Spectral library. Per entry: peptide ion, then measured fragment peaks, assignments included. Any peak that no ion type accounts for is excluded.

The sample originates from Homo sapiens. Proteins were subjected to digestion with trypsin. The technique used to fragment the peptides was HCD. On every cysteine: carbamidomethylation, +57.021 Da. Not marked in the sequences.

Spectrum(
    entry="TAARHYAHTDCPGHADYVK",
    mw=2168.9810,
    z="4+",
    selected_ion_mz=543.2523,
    peak_mz=np.array([110.071, 129.102, 130.086, 133.043, 136.076, 145.097, 147.113, 350.680, 366.687, 386.198, 454.726, 467.209, 524.274, 525.900, 537.290, 538.748, 539.002, 562.764, 587.921, 595.308, 642.272, 642.778, 700.343, 719.814, 732.369, 771.388, 881.381]),
    rel=np.array([80, 69, 47, 13, 47, 22, 49, 10, 11, 12, 12, 11, 9, 16, 20, 21, 14, 29, 100, 27, 14, 23, 12, 28, 12, 31, 11]),
    label=["immonium H", "y1-H2O", "y1-NH3", "immonium C(cam)", "immonium Y", "a2", "y1", "b6++", "y6++", "b7++", "b8++", "y12+++", "y4", "b14+++", "b5", "precursor-H2O++++", "precursor-NH3++++", "b10++", "b16+++", "y5", "b17+++", "b11++", "b6", "b13++", "y6", "b7", "b16++"]
)
How sure: near certain

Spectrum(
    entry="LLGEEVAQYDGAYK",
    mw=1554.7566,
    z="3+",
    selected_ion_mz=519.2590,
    peak_mz=np.array([101.071, 129.102, 130.086, 136.076, 147.113, 199.180, 310.176, 316.113, 438.234, 542.284, 553.262, 623.340, 694.374, 716.323, 827.356, 844.385, 915.418]),
    rel=np.array([35, 100, 34, 94, 58, 71, 37, 46, 50, 28, 47, 27, 43, 90, 44, 26, 36]),
    label=["immonium Q", "y1-H2O", "y1-NH3", "immonium Y", "y1", "a2", "y2", "int(GEE)", "y4", "b5", "y5", "b6-H2O", "b7-H2O", "y6", "y7-NH3", "y7", "y8"]
)
How sure: near certain